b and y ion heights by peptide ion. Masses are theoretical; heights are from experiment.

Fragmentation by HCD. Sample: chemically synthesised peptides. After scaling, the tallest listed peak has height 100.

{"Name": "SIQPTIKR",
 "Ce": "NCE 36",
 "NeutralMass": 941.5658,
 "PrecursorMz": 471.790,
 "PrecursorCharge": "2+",
 "data": [[175.119, 27.93, "y1"], [201.123, 15.01, "b2"], [259.176, 1.68, "y4(2+)"], [303.214, 8.89, "y2"], [307.703, 5.37, "y5(2+)"], [329.182, 3.54, "b3"], [416.298, 5.57, "y3"], [517.346, 12.92, "y4"], [614.398, 100.00, "y5"], [742.457, 17.85, "y6"]]}

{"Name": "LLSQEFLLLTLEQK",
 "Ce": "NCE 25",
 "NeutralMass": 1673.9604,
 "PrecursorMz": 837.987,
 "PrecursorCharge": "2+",
 "data": [[147.113, 14.66, "y1"], [227.175, 97.36, "b2"], [275.171, 26.98, "y2"], [314.207, 20.28, "b3"], [404.214, 42.33, "y3"], [442.266, 13.51, "b4"], [517.298, 45.24, "y4"], [571.309, 32.25, "b5"], [617.358, 2.21, "y10(2+)"], [618.346, 100.00, "y5"], [681.387, 11.59, "y11(2+)"], [718.377, 35.06, "b6"], [724.903, 20.74, "y12(2+)"], [731.430, 92.38, "y6"], [781.445, 5.18, "y13(2+)"], [831.461, 36.21, "b7"], [844.514, 85.25, "y7"], [944.545, 23.38, "b8"], [957.598, 56.35, "y8"], [1057.629, 10.75, "b9"], [1104.666, 63.57, "y9"], [1158.677, 4.35, "b10"], [1233.709, 48.12, "y10"], [1361.767, 11.18, "y11"], [1448.800, 48.41, "y12"]]}

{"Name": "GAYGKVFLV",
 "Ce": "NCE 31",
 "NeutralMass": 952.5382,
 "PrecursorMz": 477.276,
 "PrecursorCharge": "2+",
 "data": [[118.086, 100.00, "y1"], [129.066, 24.05, "b2"], [231.170, 24.35, "y2"], [292.129, 6.13, "b3"], [349.151, 4.92, "b4"], [378.239, 3.78, "y3"], [413.247, 6.47, "y7(2+)"], [477.246, 13.64, "b5"], [576.314, 38.31, "b6"], [662.424, 92.19, "y6"], [723.382, 63.62, "b7"], [825.487, 20.45, "y7"], [836.466, 16.94, "b8"]]}

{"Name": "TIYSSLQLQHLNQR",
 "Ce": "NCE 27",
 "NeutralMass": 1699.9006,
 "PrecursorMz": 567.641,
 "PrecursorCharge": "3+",
 "data": [[175.119, 0.94, "y1"], [215.139, 14.33, "b2"], [303.178, 1.06, "y2"], [334.185, 0.37, "y5(2+)"], [378.202, 1.02, "b3"], [417.220, 3.22, "y3"], [454.757, 0.85, "y7(2+)"], [530.305, 2.79, "y4"], [575.328, 3.90, "y9(2+)"], [618.844, 11.08, "y10(2+)"], [662.360, 22.51, "y11(2+)"], [667.363, 7.35, "y5"], [743.892, 100.00, "y12(2+)"], [795.422, 5.80, "y6"], [800.434, 1.10, "y13(2+)"], [908.506, 4.90, "y7"], [1036.565, 3.06, "y8"], [1149.649, 0.25, "y9"], [1236.681, 0.48, "y10"]]}

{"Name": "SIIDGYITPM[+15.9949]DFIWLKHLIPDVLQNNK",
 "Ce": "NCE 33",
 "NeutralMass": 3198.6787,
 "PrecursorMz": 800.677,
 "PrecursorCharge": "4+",
 "data": [[147.113, 14.37, "y1"], [201.123, 99.90, "b2"], [261.156, 11.84, "y2"], [314.207, 10.14, "b3"], [375.199, 12.12, "y3"], [429.234, 5.00, "b4"], [464.248, 33.11, "y8(2+)"], [503.257, 9.93, "y4"], [616.341, 18.30, "y5"], [645.862, 6.93, "y11(2+)"], [709.909, 4.51, "y12(2+)"], [715.410, 22.45, "y6"], [779.752, 56.40, "y19(3+)"], [813.435, 20.61, "y20(3+)"], [830.437, 11.00, "y7"], [859.491, 13.11, "y14(2+)"], [924.491, 8.01, "y23(3+)"], [927.489, 100.00, "y8"], [942.503, 4.49, "b24(3+)"], [980.517, 6.52, "b25(3+)"], [989.567, 10.20, "y16(2+)"], [1040.573, 19.20, "y9"], [1047.081, 8.28, "y17(2+)"], [1120.598, 10.43, "y18(2+)"], [1153.658, 7.15, "y10"], [1169.125, 77.59, "y19(2+)"], [1219.649, 35.38, "y20(2+)"], [1276.191, 8.75, "y21(2+)"], [1290.716, 13.22, "y11"], [1418.811, 7.56, "y12"]]}

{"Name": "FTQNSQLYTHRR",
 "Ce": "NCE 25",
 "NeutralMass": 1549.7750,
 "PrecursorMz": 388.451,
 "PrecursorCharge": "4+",
 "data": [[175.119, 14.84, "y1"], [234.643, 1.87, "y3(2+)"], [244.802, 1.76, "y5(3+)"], [249.123, 4.87, "b2"], [282.496, 0.96, "y6(3+)"], [285.167, 8.69, "y4(2+)"], [354.193, 1.34, "y8(3+)"], [366.699, 57.13, "y5(2+)"], [377.182, 3.62, "b3"], [423.241, 100.00, "y6(2+)"], [468.576, 0.99, "y11(3+)"], [487.270, 33.96, "y7(2+)"], [491.225, 7.42, "b4"], [530.786, 7.62, "y8(2+)"], [569.327, 1.08, "y4"], [578.257, 6.63, "b5"], [587.807, 5.65, "y9(2+)"], [706.315, 1.24, "b6"]]}

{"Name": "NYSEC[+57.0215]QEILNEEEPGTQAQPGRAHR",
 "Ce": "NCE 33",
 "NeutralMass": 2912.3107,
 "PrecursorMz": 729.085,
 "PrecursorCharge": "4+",
 "data": [[175.119, 12.46, "y1"], [278.114, 7.35, "b2"], [312.178, 0.69, "y2"], [347.199, 1.95, "y6(2+)"], [365.146, 0.97, "b3"], [383.215, 1.74, "y3"], [411.228, 1.24, "y7(2+)"], [425.894, 13.43, "y12(3+)"], [446.747, 3.38, "y8(2+)"], [494.188, 1.16, "b4"], [510.776, 3.59, "y9(2+)"], [561.300, 3.72, "y10(2+)"], [589.810, 9.67, "y11(2+)"], [638.337, 100.00, "y12(2+)"], [654.219, 1.22, "b5"], [702.858, 19.26, "y13(2+)"], [767.379, 21.20, "y14(2+)"], [782.277, 2.76, "b6"], [831.901, 11.52, "y15(2+)"], [888.922, 23.57, "y16(2+)"], [911.320, 10.06, "b7"], [945.464, 11.09, "y17(2+)"], [1002.006, 2.25, "y18(2+)"], [1024.404, 4.43, "b8"], [1066.528, 0.94, "y19(2+)"], [1130.557, 0.57, "y20(2+)"], [1137.488, 1.27, "b9"]]}

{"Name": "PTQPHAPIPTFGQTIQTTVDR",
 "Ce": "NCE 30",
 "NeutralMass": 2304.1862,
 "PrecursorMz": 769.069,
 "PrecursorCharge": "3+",
 "data": [[175.119, 27.32, "y1"], [199.108, 16.99, "b2"], [290.146, 11.07, "y2"], [316.661, 8.92, "b6(2+)"], [327.166, 12.73, "b3"], [360.188, 4.62, "y6(2+)"], [365.188, 10.60, "b7(2+)"], [389.214, 7.23, "y3"], [416.730, 4.33, "y7(2+)"], [421.730, 18.70, "b8(2+)"], [470.256, 9.75, "b9(2+)"], [490.262, 22.49, "y4"], [520.780, 9.61, "b10(2+)"], [561.278, 9.98, "b5"], [591.310, 52.39, "y5"], [594.314, 2.72, "b11(2+)"], [622.825, 9.05, "b12(2+)"], [632.315, 50.34, "b6"], [633.328, 16.89, "y11(2+)"], [686.854, 10.53, "b13(2+)"], [719.368, 100.00, "y6"], [729.368, 11.77, "b7"], [732.378, 47.49, "y13(2+)"], [737.378, 20.01, "b14(2+)"], [832.452, 59.23, "y7"], [837.446, 3.35, "y15(2+)"], [842.452, 85.21, "b8"], [908.473, 4.03, "b17(2+)"], [933.500, 60.45, "y8"], [941.495, 8.00, "y17(2+)"], [990.021, 4.87, "y18(2+)"], [1040.552, 14.62, "b10"], [1061.559, 20.84, "y9"], [1118.580, 44.65, "y10"], [1187.621, 8.89, "b11"], [1244.642, 10.72, "b12"], [1265.648, 17.55, "y11"], [1366.696, 9.74, "y12"], [1372.701, 5.08, "b13"], [1463.749, 12.16, "y13"]]}

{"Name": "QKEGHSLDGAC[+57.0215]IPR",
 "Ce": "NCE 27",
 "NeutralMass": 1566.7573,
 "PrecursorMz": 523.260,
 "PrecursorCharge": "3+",
 "data": [[136.589, 1.73, "y2(2+)"], [175.119, 9.64, "y1"], [272.172, 43.63, "y2"], [273.147, 14.92, "y4(2+)"], [308.665, 4.62, "y5(2+)"], [334.162, 4.88, "b6(2+)"], [337.176, 3.10, "y6(2+)"], [385.256, 33.91, "y3"], [386.203, 3.15, "b3"], [390.704, 4.15, "b7(2+)"], [394.690, 2.31, "y7(2+)"], [448.217, 8.71, "b8(2+)"], [512.246, 39.48, "b10(2+)"], [545.286, 82.08, "y4"], [591.788, 12.94, "y11(2+)"], [616.324, 18.03, "y5"], [656.309, 47.24, "y12(2+)"], [673.345, 90.33, "y6"], [720.357, 16.38, "y13(2+)"], [788.372, 100.00, "y7"], [901.456, 21.53, "y8"], [988.488, 17.64, "y9"]]}

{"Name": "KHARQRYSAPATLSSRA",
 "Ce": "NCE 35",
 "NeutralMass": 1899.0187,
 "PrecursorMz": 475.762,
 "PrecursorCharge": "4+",
 "data": [[113.071, 0.24, "b3(3+)"], [210.614, 1.03, "y4(2+)"], [246.156, 1.19, "y2"], [266.161, 0.46, "b2"], [267.156, 3.20, "y5(2+)"], [317.680, 0.56, "y6(2+)"], [333.188, 17.24, "y3"], [343.190, 0.95, "b8(3+)"], [366.869, 4.23, "b9(3+)"], [389.233, 0.96, "b6(2+)"], [399.220, 8.61, "b10(3+)"], [420.220, 100.00, "y4"], [422.899, 3.77, "b11(3+)"], [456.581, 2.78, "b12(3+)"], [470.765, 0.52, "b7(2+)"], [494.276, 0.50, "b13(3+)"], [514.281, 1.46, "b8(2+)"], [523.287, 0.95, "b14(3+)"], [533.304, 26.83, "y5"], [549.799, 41.38, "b9(2+)"], [562.291, 0.44, "y11(2+)"], [591.315, 4.12, "y16(3+)"], [598.326, 4.37, "b10(2+)"], [604.331, 0.82, "b16(3+)"], [621.358, 2.02, "b5"], [633.844, 46.73, "b11(2+)"], [634.352, 45.29, "y6"], [640.341, 0.90, "y12(2+)"], [684.368, 24.84, "b12(2+)"], [705.389, 2.45, "y7"], [740.910, 2.27, "b13(2+)"]]}

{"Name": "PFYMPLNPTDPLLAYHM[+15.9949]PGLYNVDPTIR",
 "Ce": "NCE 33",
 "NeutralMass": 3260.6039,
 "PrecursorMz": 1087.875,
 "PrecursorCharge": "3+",
 "data": [[175.119, 8.94, "y1"], [245.128, 68.55, "b2"], [288.203, 1.08, "y2"], [408.192, 94.82, "b3"], [486.303, 100.00, "y4"], [539.232, 12.03, "b4"], [601.330, 2.90, "y5"], [622.835, 1.14, "y11(2+)"], [636.285, 4.20, "b5"], [749.369, 4.97, "b6"], [764.882, 1.67, "y13(2+)"], [814.442, 4.04, "y7"], [863.412, 5.25, "b7"], [881.933, 1.66, "y15(2+)"], [977.505, 3.05, "y8"], [1043.543, 7.16, "y18(2+)"], [1147.611, 1.80, "y10"], [1200.107, 5.78, "y21(2+)"], [1244.663, 34.74, "y11"], [1362.197, 3.88, "y24(2+)"], [1391.699, 5.78, "y12"], [1528.758, 3.23, "y13"]]}

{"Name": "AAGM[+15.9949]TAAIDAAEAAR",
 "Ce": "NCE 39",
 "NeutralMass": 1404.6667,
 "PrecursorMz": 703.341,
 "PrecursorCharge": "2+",
 "data": [[143.081, 31.49, "b2"], [175.119, 46.63, "y1"], [200.103, 79.35, "b3"], [246.156, 10.49, "y2"], [317.193, 42.43, "y3"], [347.138, 15.70, "b4"], [408.714, 0.32, "y8(2+)"], [446.236, 10.98, "y4"], [448.186, 6.13, "b5"], [517.273, 15.69, "y5"], [519.223, 3.32, "b6"], [588.310, 100.00, "y6"], [590.260, 1.41, "b7"], [632.304, 0.45, "y13(2+)"], [703.337, 69.68, "y7"], [703.344, 69.68, "b8"], [816.421, 46.83, "y8"], [887.458, 68.95, "y9"], [958.495, 44.48, "y10"], [1059.543, 35.94, "y11"], [1263.600, 0.32, "y13"]]}